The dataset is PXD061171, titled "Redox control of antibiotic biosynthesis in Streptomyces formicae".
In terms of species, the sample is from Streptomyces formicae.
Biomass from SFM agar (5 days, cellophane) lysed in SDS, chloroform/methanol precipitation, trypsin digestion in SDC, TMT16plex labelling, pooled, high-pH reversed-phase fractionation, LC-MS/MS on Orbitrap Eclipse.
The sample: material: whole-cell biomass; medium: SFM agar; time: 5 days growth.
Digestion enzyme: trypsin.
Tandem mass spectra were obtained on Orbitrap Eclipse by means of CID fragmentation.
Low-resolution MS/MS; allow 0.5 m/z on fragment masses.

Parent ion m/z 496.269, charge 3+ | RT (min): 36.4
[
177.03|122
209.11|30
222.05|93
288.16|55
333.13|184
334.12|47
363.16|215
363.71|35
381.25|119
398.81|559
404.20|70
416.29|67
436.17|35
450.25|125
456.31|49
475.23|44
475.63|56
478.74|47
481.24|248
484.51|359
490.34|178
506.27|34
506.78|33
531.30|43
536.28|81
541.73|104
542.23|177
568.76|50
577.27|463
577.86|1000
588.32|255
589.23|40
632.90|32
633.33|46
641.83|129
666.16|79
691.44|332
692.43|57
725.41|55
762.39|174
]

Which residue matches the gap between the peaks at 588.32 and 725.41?
Subtraction gives 137.09, which matches the residue mass of histidine (H) (137.06).

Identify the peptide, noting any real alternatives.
{"(tmtpro)-TVADAHGDIQR": "very high"}

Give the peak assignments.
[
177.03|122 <unknown>
209.11|30 <unknown>
222.05|93 <unknown>
288.16|55 <unknown>
333.13|184 <unknown>
334.12|47 <unknown>
363.16|215 <y6++>
363.71|35 <unknown>
381.25|119 <unknown>
398.81|559 <y7++>
404.20|70 <unknown>
416.29|67 <y3>
436.17|35 <unknown>
450.25|125 <b6++>
456.31|49 <y8++>
475.23|44 <unknown>
475.63|56 <unknown>
478.74|47 <b7++>
481.24|248 <unknown>
484.51|359 <unknown>
490.34|178 <prec-H2O+++>
506.27|34 <unknown>
506.78|33 <unknown>
531.30|43 <y4>
536.28|81 <b8++>
541.73|104 <y10++>
542.23|177 <unknown>
568.76|50 <unknown>
577.27|463 <unknown>
577.86|1000 <unknown>
588.32|255 <y5>
589.23|40 <y5 13C>
632.90|32 <unknown>
633.33|46 <unknown>
641.83|129 <unknown>
666.16|79 <unknown>
691.44|332 <b4>
692.43|57 <b4 13C>
725.41|55 <y6>
762.39|174 <b5>
]

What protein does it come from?
methylmalonate-semialdehyde dehydrogenase (CoA acylating) (KY5_7614, A0A291QM61), residues 95 to 105.